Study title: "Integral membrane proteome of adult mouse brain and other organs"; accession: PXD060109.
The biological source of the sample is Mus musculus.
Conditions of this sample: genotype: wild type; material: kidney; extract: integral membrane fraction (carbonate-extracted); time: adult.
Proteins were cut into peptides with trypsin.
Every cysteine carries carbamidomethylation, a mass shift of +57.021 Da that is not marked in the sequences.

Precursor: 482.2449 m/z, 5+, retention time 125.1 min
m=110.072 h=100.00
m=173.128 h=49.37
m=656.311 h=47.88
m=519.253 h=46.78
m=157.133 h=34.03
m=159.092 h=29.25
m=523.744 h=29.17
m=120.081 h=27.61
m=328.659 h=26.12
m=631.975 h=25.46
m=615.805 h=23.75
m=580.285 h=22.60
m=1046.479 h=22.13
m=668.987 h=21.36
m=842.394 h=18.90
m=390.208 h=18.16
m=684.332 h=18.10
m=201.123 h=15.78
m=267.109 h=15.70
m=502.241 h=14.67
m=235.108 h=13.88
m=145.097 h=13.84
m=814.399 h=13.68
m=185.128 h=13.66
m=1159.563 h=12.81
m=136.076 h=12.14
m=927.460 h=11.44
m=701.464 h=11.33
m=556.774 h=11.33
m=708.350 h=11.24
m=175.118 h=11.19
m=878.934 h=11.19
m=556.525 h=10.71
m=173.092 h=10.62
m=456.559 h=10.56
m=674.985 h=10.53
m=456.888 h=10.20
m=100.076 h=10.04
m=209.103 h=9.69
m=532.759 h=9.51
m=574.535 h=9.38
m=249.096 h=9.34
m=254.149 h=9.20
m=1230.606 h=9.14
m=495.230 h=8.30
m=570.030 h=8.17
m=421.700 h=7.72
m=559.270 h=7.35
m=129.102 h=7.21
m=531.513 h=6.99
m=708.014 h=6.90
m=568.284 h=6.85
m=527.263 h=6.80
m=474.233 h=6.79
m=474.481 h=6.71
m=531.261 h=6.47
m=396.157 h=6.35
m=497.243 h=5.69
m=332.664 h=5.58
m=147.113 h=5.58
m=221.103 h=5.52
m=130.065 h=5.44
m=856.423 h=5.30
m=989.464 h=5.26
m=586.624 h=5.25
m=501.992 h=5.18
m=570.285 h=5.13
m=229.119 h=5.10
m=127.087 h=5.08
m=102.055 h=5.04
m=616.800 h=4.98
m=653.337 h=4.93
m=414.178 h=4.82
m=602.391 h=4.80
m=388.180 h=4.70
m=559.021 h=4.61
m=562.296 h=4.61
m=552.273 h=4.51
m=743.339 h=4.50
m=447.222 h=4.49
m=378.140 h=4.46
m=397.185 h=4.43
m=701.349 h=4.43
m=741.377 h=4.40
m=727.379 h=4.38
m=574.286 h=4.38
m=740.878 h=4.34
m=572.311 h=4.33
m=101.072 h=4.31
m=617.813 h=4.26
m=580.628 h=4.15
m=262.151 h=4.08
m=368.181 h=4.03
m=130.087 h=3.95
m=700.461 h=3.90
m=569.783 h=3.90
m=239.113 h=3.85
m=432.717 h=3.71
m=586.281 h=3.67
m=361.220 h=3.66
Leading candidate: IATVQ(+0.98)HEFLHALGFWHEQSR
Confidence in the match: probable, 95%
Formula: C111H159N31O30 | Theoretical neutral mass: 2406.1869 Da | Protein: Meprin A subunit beta (Mep1b, Q61847) | Location: 148-167 | Measured neutral mass: 2406.188 Da | Order not shown by the fragments: I1-A2
Assignments:
| m/z | ion |
|---|---|
| 101.07 | imm. Q |
| 102.06 | imm. E |
| 110.07 | imm. H |
| 120.08 | imm. F |
| 145.10 | internal AT-28 |
| 157.13 | a2 |
| 159.09 | imm. W |
| 173.09 | internal AT |
| 173.13 | internal TV-28 |
| 175.12 | y1 |
| 185.13 | b2 |
| 201.12 | internal TV |
| 209.10 | internal HA |
| 229.12 | internal VQ(+0.98) |
| 239.11 | internal Q(+0.98)H-28 |
| 262.15 | y2 |
| 267.11 | internal Q(+0.98)H |
| 328.66 | y5^2+ |
| 390.21 | y3 |
| 414.18 | internal HEF |
| 421.70 | y6^2+ |
| 456.56 | y11^3+ |
| 495.23 | y7^2+ |
| 519.25 | y4 |
| 523.74 | y8^2+ |
| 527.26 | internal HEFL |
| 580.29 | y9^2+ |
| 586.28 | y14^3+ |
| 615.81 | y10^2+ |
| 631.98 | y15^3+ |
| 656.31 | y5 |
| 674.99 | y16^3+ |
| 684.33 | y11^2+ |
| 708.01 | y17^3+ |
| 708.35 | y17^3+ isotope |
| 740.88 | y12^2+ |
| 741.38 | y12^2+ isotope |
| 814.40 | y13^2+ |
| 842.39 | y6 |
| 878.93 | y14^2+ |
| 927.46 | b8 |
| 989.46 | y7 |
| 1046.48 | y8 |
| 1159.56 | y9 |
| 1230.61 | y10 |